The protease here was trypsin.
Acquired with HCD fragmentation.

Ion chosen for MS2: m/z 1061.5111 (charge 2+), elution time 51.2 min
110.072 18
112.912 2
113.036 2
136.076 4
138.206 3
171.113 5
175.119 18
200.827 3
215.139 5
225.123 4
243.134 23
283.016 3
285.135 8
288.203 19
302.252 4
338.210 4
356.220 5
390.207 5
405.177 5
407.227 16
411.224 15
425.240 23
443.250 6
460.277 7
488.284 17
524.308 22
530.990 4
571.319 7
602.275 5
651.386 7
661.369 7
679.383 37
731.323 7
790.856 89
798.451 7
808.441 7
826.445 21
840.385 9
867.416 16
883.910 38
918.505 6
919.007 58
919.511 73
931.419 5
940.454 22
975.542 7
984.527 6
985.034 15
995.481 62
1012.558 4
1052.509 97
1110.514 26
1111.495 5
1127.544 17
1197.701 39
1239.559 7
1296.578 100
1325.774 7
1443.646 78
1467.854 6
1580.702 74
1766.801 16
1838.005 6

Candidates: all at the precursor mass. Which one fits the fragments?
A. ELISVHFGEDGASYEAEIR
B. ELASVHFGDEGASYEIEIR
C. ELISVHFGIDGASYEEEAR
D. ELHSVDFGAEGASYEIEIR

A, namely ELISVHFGEDGASYEAEIR.

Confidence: near certain, 99%
Explained peaks: 175.12: y1 | 288.20: y2 | 488.28: y4 | 867.42: y7 | 995.48: y9 | 1110.51: y10 | 1239.56: y11 | 1296.58: y12 | 1443.65: y13 | 1580.70: y14 | 790.86: y14++ | 840.39: y15++ | 1766.80: y16 | 883.91: y16++ | 940.45: y17++ | 243.13: b2 | 356.22: b3 | 443.25: b4 | 679.38: b6 | 826.45: b7 | 1127.54: b10 | 225.12: b2-H2O | 338.21: b3-H2O | 425.24: b4-H2O | 524.31: b5-H2O | 661.37: b6-H2O | 808.44: b7-H2O | 215.14: a2 | 651.39: a6 | 798.45: a7 | 1052.51: p-H2O++ | 285.14: HF internal | 110.07: imm. H | 136.08: imm. Y